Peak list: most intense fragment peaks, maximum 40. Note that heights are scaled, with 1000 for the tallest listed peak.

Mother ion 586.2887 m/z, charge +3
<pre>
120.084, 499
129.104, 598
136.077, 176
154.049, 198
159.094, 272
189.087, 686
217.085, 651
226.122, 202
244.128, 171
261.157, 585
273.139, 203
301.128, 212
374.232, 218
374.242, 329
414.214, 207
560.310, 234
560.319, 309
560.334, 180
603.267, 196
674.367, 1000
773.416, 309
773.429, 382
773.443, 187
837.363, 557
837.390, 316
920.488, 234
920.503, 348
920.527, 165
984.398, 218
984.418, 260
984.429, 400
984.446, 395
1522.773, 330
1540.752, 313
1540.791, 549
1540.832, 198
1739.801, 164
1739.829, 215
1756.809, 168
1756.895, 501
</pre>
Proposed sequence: SEEEKYAFVNWINK
Match probability: 0.99
PTMs: none | Molecular formula: C81H117N19O25 | Theoretical neutral mass: 1755.8468 Da | Precursor error: -1.4 ppm | Explained intensity: 58% | Backbone bonds with an ion: 8 of 13 | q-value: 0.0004 | Order not shown by the fragments: S1-E2, E3-K5, Y6-A7, N13-K14
Ion assignments:
129.10 y1-H2O
136.08 imm(Y)
159.09 imm(W)
189.09 a2
217.09 b2
244.13 y2-NH3
261.16 y2
374.24 y3
414.21 int NWI
560.32 y4
603.27 b5
674.37 y5
773.43 y6
837.36 b7
920.50 y7
984.43 b8
1522.77 y12-H2O
1540.79 y12

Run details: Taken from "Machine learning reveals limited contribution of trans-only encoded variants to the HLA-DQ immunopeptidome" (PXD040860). Species: Homo sapiens. Conditions of this sample: run type: fraction series; strain: IHW09090; material: HLA-homozygous B lymphoblastoid cells; medium: RPMI with 15% fetal bovine serum and sodium pyruvate; extract: HLA-DQ-bound peptides (SPVL3 antibody affinity eluate); fraction: RP-HPLC fraction 23. These are peptides measured without any protease digest. MS/MS acquired on TripleTOF 5600.